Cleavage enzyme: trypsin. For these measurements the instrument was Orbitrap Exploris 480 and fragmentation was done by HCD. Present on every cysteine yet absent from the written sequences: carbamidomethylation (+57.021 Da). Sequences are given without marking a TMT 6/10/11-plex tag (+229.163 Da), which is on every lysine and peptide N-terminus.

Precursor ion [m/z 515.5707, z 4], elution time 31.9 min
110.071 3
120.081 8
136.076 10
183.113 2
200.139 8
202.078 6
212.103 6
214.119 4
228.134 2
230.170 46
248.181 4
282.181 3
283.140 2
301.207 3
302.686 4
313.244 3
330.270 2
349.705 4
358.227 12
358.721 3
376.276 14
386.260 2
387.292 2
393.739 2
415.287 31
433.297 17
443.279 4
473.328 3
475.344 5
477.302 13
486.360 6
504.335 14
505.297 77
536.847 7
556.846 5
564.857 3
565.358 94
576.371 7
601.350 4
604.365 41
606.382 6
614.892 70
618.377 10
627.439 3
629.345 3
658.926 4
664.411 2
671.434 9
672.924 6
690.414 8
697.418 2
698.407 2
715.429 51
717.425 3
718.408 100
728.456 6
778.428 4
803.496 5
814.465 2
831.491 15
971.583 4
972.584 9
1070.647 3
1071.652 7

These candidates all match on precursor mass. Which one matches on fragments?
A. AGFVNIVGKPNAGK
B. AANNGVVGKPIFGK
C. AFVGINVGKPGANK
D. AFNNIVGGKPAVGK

(A)
Matched b and y fragment ions: 17 for A, 3 for B, 12 for C and 3 for D.

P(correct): 0.99
Annotated peaks: 120.08 imm(F) | 200.14 internal-NI-CO | 212.10 internal-PN | 214.12 internal-VN | 228.13 internal-NI | 230.17 whole tag | 283.14 internal-PNA | 301.21 b1 | 349.71 y5-NH3++ | 358.23 b2 | 376.28 y1 | 415.29 y2-H2O | 433.30 y2 | 477.30 a3 | 504.34 y3 | 505.30 b3 | 536.85 y6++ | 556.85 y7-NH3++ | 565.36 y7++ | 576.37 a4 | 601.35 y4-NH3 | 604.37 b4 | 606.38 y8-NH3++ | 614.89 y8++ | 618.38 y4 | 627.44 internal-IVGK | 664.41 b9-NH3++ | 671.43 y9++ | 672.92 b9++ | 690.41 a5 | 698.41 y5-NH3 | 715.43 y5 | 718.41 b5 | 728.46 y10++ | 803.50 a6 | 814.47 b6-NH3 | 831.49 b6